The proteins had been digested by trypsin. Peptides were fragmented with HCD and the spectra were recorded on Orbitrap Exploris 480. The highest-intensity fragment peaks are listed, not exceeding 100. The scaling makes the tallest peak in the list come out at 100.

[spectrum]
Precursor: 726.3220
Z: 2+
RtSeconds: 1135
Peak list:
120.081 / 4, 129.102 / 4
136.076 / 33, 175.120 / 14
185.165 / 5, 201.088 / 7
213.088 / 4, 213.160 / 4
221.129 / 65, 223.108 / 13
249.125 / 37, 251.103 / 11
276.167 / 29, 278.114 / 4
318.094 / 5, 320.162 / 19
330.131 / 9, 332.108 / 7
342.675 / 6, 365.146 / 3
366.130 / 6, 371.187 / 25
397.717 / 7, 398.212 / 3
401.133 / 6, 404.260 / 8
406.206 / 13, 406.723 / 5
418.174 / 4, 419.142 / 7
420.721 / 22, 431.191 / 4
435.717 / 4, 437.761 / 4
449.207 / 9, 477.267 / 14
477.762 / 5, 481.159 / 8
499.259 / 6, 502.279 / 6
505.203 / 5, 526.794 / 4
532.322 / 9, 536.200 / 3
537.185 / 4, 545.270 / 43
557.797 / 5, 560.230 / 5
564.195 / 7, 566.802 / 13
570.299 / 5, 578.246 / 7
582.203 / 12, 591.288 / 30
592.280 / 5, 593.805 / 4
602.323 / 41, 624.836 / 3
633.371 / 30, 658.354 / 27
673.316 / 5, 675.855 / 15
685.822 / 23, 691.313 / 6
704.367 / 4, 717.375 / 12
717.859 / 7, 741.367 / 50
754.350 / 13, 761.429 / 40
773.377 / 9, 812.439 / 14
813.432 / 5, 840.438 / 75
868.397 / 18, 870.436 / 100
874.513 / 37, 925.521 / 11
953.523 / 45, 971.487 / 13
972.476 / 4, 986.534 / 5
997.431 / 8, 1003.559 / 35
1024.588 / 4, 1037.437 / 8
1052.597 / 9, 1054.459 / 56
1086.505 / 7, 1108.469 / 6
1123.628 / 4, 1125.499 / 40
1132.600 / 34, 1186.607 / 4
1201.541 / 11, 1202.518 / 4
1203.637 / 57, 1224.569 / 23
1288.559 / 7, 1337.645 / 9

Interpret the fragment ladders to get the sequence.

With a charge of 2+, the precursor at m/z 726.3220 amounts to 1450.629 Da as a neutral molecule.

The y series is read from the C-terminus and starts from water plus a proton (19.018):
y1 175.120: +156.102 = R
y2 276.167: +101.047 = T
y(n) 545.270: +269.103 = a stretch of undetermined residues
y(n) 658.354: +113.084 = L/I
y(n) 773.377: +115.023 = D
y(n) 870.436: +97.059 = P
y(n) 971.487: +101.051 = T
y(n) 1086.505: +115.018 = D
y(n) 1201.541: +115.036 = D
y(n) 1288.559: +87.018 = S
From the last y ion to the intact peptide (MH+): 163.08 = Y

The b series goes from the N-terminus, and its starting value is a proton (1.007):
b2 251.103: +250.096 = a gap, perhaps C + F, or S + Y
b3 366.130: +115.027 = D
b4 481.159: +115.029 = D
b5 582.203: +101.044 = T

These singly charged ions give only part of the sequence: YSDDTPDL[gap 269.103]TR. Leu and Ile weigh the same, so both are written L.

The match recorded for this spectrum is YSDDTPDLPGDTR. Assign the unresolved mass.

PGD accounts for the 269.103 gap (calc. 269.101).
Total: 1450.621 Da calculated, 1450.629 Da from the precursor.

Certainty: 0.99
Interpreted peaks: 870.44 [y8], 545.27 [y5], 136.08 [Y immonium], 276.17 [y2], 658.35 [y6], 175.12 [y1], 971.49 [y9], 223.11 [a2], 582.20 [b5], 251.10 [b2], 1201.54 [y11], 773.38 [y7], 481.16 [b4], 1086.51 [y10], 419.14 [internal SDDT], 564.20 [b5-H2O], 1288.56 [y12], 332.11 [internal DDT], 366.13 [b3], 318.09 [internal SDD], 435.72 [y8++], 431.19 [y4-NH3]
Further peaks fit a co-eluting peptide: RAEAAANGVIVAGENYGQGSSR, 3+, precursor 726.36. Ions: 406.21 [y4], 570.30 [b6], 591.29 [y6], 741.37 [b8], 754.35 [y7], 840.44 [b9], 868.40 [y8], 953.52 [b10], 997.43 [y9], 1054.46 [y10], 1123.63 [b12], 1125.50 [y11], 1224.57 [y12], 1337.65 [y13]